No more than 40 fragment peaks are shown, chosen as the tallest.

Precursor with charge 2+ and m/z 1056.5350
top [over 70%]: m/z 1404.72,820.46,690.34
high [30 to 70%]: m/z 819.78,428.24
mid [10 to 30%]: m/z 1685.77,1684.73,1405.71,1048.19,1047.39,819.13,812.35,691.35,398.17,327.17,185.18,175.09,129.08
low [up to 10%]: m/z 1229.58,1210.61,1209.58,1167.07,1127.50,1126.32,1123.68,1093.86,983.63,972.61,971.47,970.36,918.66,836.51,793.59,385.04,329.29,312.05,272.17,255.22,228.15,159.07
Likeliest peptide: (ac)-AAAAAAGPEMVRGQVFDVGPR 0.99
Chemical formula: C91H146N28O28S | Precursor error: -1.3 ppm | Share of listed intensity explained: 55% | Bonds covered: 9 of 20 | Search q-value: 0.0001 | Order not fixed by the main ion series: A1-A2, A6-M10, V11-V15, F16-D17
Ions assigned:
y6: 690.34
b15-H2O: 1404.72
y4: 428.24
b17: 1684.73
y6 isotope: 691.35
b17 isotope: 1685.77
b4: 327.17
b5: 398.17
b2: 185.18
y1: 175.09
precursor-H2O^2: 1047.39
a3: 228.15
y11: 1229.58
y2: 272.17
y3: 329.29
y3-NH3: 312.05
y2-NH3: 255.22

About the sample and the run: The digesting enzyme was trypsin. Recorded with HCD fragmentation (instrument: Orbitrap Fusion). Fragments were measured at unit resolution, so match them within 0.5 m/z.